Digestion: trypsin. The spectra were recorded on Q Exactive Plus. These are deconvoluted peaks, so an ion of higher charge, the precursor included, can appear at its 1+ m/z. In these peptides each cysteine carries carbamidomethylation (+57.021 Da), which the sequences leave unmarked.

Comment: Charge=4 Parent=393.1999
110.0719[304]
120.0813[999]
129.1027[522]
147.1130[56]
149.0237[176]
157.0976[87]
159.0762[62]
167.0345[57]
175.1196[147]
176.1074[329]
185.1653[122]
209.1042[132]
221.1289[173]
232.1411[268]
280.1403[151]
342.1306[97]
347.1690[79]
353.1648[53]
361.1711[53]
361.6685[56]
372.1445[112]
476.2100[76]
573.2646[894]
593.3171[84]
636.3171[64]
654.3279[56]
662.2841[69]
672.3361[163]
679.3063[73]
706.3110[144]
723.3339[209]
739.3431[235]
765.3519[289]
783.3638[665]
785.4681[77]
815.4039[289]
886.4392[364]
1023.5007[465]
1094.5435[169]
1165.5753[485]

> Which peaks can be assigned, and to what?
110.07 is imm H; 120.08 is imm F; 129.10 is internal GV-CO; 157.10 is internal GV; 159.08 is internal TG; 175.12 is y1; 209.10 is internal AH; 221.13 is a2; 232.14 is y2; 280.14 is internal AAH; 342.13 is internal PED; 347.17 is y3; 476.21 is y4; 573.26 is y5; 815.40 is y8; 886.44 is y9; 1023.50 is y10; 1094.54 is y11; 1165.58 is y12

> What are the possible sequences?
FTGVAAHAGGKPEDGR
Confidence: high, 99%
Alternatives: -